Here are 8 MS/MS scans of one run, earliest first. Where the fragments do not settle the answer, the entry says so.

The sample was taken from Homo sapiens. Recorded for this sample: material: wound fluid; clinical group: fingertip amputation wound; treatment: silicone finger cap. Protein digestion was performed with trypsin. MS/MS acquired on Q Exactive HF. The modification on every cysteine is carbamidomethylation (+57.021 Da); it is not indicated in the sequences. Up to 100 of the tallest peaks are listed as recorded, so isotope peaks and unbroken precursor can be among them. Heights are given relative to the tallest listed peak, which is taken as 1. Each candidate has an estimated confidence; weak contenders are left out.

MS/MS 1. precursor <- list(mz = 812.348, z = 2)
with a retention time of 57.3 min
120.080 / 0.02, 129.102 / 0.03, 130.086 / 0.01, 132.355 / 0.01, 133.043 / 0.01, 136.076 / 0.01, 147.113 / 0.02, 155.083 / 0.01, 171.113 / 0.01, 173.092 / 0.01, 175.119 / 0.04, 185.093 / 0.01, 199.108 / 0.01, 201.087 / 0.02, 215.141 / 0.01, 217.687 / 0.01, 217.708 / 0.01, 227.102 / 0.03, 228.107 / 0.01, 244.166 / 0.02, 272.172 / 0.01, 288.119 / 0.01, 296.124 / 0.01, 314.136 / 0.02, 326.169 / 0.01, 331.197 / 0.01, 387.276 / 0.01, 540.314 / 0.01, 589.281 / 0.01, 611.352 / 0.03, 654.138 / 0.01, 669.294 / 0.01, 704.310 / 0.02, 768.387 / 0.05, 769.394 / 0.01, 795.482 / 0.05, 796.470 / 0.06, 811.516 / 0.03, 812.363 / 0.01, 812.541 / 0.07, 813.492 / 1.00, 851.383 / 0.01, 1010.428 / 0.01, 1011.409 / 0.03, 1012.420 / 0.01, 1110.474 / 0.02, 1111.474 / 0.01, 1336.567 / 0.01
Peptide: AESPEVCFN[Deamidated]EESPK
Posterior probability: 99%
Other contenders: -
Bonds covered: 10 of 13; Source protein: Afamin (AFM, P43652); Protein positions: 583-596
Fragment annotation:
m/z 120.080: Imm-F
m/z 129.102: y1-H2O
m/z 130.086: y1-NH3
m/z 133.043: Imm-C(cam)
m/z 147.113: y1
m/z 173.092: a2
m/z 201.087: b2
m/z 244.166: y2
m/z 288.119: b3
m/z 296.124: ESP-H2O internal
m/z 314.136: ESP internal
m/z 326.169: PEV internal
m/z 331.197: y3
m/z 589.281: y5
m/z 704.310: y6
m/z 851.383: y7
m/z 1011.409: y8
m/z 1012.420: y8 isotope
m/z 1110.474: y9
m/z 1111.474: y9 isotope
m/z 1336.567: y11

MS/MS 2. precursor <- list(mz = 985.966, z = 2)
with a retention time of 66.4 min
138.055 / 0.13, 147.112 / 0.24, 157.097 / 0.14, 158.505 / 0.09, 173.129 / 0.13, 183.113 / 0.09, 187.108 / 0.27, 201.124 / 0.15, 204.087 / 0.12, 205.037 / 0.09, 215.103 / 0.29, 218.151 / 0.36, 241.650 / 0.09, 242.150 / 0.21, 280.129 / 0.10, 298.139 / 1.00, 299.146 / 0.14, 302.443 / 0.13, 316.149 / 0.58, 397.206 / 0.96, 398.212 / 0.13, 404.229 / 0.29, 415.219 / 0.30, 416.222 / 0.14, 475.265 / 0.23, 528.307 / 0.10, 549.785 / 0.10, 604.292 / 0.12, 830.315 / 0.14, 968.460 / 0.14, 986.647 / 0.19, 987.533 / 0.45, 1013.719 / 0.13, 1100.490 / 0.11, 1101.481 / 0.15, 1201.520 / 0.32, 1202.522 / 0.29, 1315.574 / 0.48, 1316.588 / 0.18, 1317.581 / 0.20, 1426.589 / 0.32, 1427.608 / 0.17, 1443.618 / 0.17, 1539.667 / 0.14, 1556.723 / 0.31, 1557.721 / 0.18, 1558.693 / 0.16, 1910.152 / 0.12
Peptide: DVTVLQNTD[Dehydrated]GNNNEAWAK
Posterior probability: 60%
Other contenders: DVTVLQNTDGNNNE[Dehydrated]AWAK (20%); DVTVLQNT[Dehydrated]DGNNNEAWAK (5%)
The fragments leave the site open.
Source protein: Lactotransferrin (LTF, P02788); Protein positions: 566-583
Fragment annotation for the leading candidate:
m/z 147.112: y1
m/z 187.108: a2
m/z 201.124: y2-NH3
m/z 215.103: b2
m/z 218.151: y2
m/z 242.150: LQ internal
m/z 298.139: b3-H2O
m/z 299.146: b3-H2O isotope
m/z 316.149: b3
m/z 397.206: b4-H2O
m/z 398.212: b4-H2O isotope
m/z 404.229: y3
m/z 415.219: b4
m/z 416.222: b4 isotope
m/z 475.265: y4
m/z 528.307: b5
m/z 968.460: b9
m/z 1100.490: y10
m/z 1201.520: y11
m/z 1202.522: y11 isotope
m/z 1315.574: y12
m/z 1316.588: y12 isotope
m/z 1317.581: y12 2nd isotope
m/z 1426.589: y13-NH3
m/z 1443.618: y13
m/z 1539.667: y14-NH3
m/z 1556.723: y14
m/z 1557.721: y14 isotope

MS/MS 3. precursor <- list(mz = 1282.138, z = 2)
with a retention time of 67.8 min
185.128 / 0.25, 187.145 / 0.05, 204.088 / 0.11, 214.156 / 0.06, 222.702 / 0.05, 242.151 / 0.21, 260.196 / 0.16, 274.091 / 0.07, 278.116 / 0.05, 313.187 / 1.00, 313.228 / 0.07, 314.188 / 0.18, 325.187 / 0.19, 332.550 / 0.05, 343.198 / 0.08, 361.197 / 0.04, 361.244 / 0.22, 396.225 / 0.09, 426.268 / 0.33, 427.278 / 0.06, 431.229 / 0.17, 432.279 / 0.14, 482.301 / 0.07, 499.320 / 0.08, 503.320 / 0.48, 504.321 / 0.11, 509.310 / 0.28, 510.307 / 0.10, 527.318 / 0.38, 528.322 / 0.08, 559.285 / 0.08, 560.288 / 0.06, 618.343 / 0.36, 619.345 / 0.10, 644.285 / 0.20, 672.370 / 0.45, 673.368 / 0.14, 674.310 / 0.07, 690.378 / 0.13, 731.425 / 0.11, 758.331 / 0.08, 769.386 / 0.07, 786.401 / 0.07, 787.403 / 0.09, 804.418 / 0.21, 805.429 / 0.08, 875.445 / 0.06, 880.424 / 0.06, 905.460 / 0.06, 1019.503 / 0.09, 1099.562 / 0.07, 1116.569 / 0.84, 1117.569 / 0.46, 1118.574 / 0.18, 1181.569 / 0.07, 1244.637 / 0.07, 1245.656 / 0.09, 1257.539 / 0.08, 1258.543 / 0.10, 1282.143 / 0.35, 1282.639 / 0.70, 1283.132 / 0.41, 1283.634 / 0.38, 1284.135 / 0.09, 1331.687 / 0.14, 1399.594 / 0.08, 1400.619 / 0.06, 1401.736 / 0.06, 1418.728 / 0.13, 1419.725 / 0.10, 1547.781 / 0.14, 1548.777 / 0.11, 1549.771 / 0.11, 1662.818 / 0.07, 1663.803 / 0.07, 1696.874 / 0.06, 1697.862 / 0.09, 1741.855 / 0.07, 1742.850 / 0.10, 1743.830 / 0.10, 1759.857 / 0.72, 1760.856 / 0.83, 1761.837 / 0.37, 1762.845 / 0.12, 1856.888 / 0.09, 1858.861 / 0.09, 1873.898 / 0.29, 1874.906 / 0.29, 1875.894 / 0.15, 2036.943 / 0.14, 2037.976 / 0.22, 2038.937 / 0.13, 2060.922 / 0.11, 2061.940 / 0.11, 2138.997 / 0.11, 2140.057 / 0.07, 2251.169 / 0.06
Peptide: unknown

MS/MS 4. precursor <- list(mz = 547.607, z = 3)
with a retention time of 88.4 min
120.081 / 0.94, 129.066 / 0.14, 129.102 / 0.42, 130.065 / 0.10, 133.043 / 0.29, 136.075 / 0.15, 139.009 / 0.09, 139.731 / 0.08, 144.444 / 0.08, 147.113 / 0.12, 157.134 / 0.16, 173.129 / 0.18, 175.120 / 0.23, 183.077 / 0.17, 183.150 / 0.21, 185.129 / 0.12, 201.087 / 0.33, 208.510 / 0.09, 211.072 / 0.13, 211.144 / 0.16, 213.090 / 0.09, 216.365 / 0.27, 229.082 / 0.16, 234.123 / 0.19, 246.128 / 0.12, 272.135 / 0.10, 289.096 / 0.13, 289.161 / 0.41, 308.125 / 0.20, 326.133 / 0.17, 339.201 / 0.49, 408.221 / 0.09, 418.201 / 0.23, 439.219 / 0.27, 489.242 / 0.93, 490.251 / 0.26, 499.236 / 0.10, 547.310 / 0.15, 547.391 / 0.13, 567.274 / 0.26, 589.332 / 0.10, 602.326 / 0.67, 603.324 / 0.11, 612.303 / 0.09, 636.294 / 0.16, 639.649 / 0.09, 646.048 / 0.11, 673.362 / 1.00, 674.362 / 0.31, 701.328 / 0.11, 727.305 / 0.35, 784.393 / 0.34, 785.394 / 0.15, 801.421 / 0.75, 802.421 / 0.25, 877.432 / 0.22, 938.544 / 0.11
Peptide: [Delta:H(2)C(2)]-DSPIQCIQAIAENR
Posterior probability: 90%
Other contenders: -
Bonds covered: 12 of 13; Source protein: Lactotransferrin (LTF, P02788); Protein positions: 59-72
Fragment annotation:
m/z 133.043: Imm-C(cam)
m/z 157.134: AI-CO internal
m/z 175.120: y1
m/z 183.150: PI-CO internal
m/z 185.129: AI internal
m/z 201.087: a2
m/z 211.072: b2-H2O
m/z 211.144: PI internal
m/z 229.082: b2
m/z 272.135: y2-NH3
m/z 289.096: QC internal
m/z 289.161: y2
m/z 308.125: b3-H2O
m/z 326.133: b3
m/z 339.201: PIQ internal
m/z 418.201: y3
m/z 439.219: b4
m/z 489.242: y4
m/z 499.236: PIQC internal
m/z 567.274: b5
m/z 602.326: y5
m/z 603.324: y5 isotope
m/z 673.362: y6
m/z 674.362: y6 isotope
m/z 727.305: b6
m/z 784.393: y7-NH3
m/z 785.394: y7-NH3 isotope
m/z 801.421: y7
m/z 802.421: y7 isotope

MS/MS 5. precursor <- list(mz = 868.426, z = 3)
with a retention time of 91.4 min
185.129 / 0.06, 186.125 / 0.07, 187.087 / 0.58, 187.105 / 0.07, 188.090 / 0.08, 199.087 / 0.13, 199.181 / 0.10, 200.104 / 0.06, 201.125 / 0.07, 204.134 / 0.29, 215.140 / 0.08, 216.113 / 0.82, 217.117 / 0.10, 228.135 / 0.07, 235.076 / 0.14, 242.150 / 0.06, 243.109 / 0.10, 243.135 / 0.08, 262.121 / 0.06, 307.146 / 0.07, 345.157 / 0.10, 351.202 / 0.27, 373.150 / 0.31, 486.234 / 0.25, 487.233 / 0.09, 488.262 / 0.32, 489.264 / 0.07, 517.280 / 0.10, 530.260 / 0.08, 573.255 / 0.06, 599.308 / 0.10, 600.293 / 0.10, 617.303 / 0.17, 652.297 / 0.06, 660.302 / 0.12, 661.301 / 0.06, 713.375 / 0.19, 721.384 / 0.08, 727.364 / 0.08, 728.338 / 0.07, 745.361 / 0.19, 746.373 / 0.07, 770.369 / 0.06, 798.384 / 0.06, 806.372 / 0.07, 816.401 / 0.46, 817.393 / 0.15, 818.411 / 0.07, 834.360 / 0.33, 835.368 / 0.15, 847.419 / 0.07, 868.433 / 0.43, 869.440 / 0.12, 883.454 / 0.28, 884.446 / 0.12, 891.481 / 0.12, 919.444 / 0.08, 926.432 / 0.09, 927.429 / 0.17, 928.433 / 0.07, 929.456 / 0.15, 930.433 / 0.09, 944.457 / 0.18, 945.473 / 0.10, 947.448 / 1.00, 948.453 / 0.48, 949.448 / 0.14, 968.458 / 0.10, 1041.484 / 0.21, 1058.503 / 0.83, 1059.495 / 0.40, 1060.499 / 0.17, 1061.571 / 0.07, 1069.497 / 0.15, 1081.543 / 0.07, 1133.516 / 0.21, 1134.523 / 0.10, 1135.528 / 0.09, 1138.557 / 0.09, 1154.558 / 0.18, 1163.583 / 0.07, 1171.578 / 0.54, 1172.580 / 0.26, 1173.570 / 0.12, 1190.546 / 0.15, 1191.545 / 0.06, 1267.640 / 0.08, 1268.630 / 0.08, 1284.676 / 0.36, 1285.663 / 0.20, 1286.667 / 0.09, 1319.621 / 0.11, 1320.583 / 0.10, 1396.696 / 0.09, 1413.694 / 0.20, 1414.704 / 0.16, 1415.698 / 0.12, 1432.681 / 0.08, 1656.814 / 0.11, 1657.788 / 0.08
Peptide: unknown

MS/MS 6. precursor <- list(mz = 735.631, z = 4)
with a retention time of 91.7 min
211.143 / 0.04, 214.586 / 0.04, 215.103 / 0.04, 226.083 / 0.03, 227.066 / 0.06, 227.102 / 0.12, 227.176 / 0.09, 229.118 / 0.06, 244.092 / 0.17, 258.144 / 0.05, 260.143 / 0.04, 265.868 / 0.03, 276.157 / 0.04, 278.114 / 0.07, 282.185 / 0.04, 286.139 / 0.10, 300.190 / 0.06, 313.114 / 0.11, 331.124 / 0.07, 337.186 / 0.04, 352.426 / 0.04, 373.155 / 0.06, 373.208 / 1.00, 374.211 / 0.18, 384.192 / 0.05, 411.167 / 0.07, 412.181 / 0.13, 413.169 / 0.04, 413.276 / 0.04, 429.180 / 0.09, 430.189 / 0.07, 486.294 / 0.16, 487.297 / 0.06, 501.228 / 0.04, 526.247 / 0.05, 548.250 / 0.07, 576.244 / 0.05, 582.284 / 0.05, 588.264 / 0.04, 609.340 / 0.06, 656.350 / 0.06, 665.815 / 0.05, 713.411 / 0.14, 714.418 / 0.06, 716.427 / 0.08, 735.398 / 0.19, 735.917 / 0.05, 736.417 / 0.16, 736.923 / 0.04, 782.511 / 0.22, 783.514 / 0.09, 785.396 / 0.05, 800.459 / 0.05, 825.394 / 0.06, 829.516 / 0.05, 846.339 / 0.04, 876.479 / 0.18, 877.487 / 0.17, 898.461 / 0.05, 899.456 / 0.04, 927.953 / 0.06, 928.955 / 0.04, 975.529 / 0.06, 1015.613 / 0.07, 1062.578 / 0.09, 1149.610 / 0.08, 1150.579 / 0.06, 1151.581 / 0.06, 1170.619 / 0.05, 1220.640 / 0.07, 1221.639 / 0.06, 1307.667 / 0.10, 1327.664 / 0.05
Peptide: AVDQSVLLMKPDAELSASSVYNLLPEK with a sodium ion in place of a proton (+21.982 Da); the site is not settled
Posterior probability: 90%
Other contenders: -
Source protein: Alpha-2-macroglobulin (A2M, P01023); Protein positions: 599-625
Fragment annotation:
m/z 211.143: LP internal
m/z 215.103: VD internal
m/z 227.102: PE internal
m/z 227.176: LL internal
m/z 244.092: DQ internal
m/z 258.144: a3
m/z 260.143: MK internal
m/z 276.157: y2
m/z 278.114: YN internal
m/z 286.139: b3
m/z 300.190: y5²⁺
m/z 313.114: DQS-H2O internal
m/z 331.124: DQS internal
m/z 373.208: y3
m/z 374.211: y3 isotope
m/z 413.276: SVLL internal
m/z 430.189: VDQS internal
m/z 486.294: y4
m/z 487.297: y4 isotope
m/z 501.228: b5
m/z 582.284: b6-H2O
m/z 713.411: y6
m/z 714.418: y6 isotope
m/z 876.479: y7
m/z 877.487: y7 isotope
m/z 927.953: y17²⁺
m/z 975.529: y8
m/z 1062.578: y9
m/z 1149.610: y10
m/z 1170.619: y21²⁺
m/z 1220.640: y11
m/z 1221.639: y11 isotope
m/z 1307.667: y12
m/z 1327.664: y24²⁺

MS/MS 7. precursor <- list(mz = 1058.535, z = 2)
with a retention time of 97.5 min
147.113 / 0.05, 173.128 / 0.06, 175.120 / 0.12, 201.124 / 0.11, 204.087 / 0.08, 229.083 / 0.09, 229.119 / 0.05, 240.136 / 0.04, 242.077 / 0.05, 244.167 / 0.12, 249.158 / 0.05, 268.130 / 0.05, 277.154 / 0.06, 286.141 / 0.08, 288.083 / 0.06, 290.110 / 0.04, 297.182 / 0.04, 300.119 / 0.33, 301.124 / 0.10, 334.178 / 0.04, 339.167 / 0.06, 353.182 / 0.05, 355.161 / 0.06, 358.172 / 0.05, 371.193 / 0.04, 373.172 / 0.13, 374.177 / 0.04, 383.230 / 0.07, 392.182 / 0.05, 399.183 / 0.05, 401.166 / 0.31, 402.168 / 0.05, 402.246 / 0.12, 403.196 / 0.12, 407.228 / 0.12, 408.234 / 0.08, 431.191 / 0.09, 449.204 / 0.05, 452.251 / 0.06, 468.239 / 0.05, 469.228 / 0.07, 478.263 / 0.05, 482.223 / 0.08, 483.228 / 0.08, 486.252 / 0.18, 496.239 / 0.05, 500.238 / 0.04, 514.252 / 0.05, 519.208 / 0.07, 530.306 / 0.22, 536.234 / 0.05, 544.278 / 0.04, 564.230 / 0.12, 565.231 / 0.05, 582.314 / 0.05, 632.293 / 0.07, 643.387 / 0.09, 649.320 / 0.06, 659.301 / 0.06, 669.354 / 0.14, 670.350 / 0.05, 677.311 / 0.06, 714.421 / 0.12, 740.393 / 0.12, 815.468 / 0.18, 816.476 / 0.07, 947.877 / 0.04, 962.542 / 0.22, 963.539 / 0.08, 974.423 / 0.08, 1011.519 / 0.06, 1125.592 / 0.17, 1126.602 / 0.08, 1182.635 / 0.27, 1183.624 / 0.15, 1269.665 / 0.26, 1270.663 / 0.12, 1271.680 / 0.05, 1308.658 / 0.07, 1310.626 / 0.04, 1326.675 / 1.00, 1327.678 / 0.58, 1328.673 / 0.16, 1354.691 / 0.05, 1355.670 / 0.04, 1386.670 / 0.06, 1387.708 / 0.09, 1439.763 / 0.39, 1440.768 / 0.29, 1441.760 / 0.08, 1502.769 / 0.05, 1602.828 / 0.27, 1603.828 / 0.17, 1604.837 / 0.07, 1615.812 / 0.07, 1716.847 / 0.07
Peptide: IDS[Formyl]GLYLGSGYFTAIQNLR
Posterior probability: 65%
Other contenders: -
Fragment annotation:
m/z 175.120: y1
m/z 201.124: a2
m/z 229.119: b2
m/z 249.158: LY-CO internal
m/z 268.130: S[Formyl]GL-H2O internal
m/z 277.154: LY internal
m/z 286.141: S[Formyl]GL internal
m/z 288.083: DS[Formyl]G internal
m/z 334.178: GLY internal
m/z 373.172: a4
m/z 374.177: a4 isotope
m/z 401.166: b4
m/z 402.168: b4 isotope
m/z 402.246: y3
m/z 449.204: S[Formyl]GLY internal
m/z 486.252: a5
m/z 496.239: b5-H2O
m/z 514.252: b5
m/z 530.306: y4
m/z 643.387: y5
m/z 649.320: a6
m/z 659.301: b6-H2O
m/z 677.311: b6
m/z 714.421: y6
m/z 815.468: y7
m/z 816.476: y7 isotope
m/z 962.542: y8
m/z 963.539: y8 isotope
m/z 1125.592: y9
m/z 1126.602: y9 isotope
m/z 1182.635: y10
m/z 1269.665: y11
m/z 1270.663: y11 isotope
m/z 1308.658: y12-H2O
m/z 1326.675: y12
m/z 1327.678: y12 isotope
m/z 1328.673: y12 2nd isotope
m/z 1439.763: y13
m/z 1440.768: y13 isotope
m/z 1441.760: y13 2nd isotope
m/z 1602.828: y14
m/z 1603.828: y14 isotope
m/z 1604.837: y14 2nd isotope

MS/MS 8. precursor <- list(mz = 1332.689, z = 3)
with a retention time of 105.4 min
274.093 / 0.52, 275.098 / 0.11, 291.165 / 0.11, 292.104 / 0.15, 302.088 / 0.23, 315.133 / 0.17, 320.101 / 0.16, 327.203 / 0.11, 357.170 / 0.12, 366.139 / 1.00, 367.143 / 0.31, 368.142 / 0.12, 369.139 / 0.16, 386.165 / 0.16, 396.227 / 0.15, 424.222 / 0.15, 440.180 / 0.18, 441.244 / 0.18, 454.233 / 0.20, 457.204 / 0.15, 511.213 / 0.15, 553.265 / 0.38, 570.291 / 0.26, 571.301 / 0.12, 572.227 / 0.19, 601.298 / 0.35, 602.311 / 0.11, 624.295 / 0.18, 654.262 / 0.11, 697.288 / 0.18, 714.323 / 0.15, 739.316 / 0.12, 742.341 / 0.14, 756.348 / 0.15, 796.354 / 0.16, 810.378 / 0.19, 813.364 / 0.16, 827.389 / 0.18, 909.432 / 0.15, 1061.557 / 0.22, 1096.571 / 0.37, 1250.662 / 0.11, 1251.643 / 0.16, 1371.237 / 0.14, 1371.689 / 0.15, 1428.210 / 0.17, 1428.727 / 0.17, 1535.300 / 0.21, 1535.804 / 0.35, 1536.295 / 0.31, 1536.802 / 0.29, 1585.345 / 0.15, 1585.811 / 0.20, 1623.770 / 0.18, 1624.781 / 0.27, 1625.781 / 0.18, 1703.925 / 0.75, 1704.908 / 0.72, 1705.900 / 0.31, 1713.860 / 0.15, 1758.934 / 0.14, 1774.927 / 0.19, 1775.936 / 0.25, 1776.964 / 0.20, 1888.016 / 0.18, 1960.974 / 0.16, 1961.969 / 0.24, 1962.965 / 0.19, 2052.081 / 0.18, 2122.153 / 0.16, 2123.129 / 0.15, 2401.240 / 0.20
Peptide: no reliable match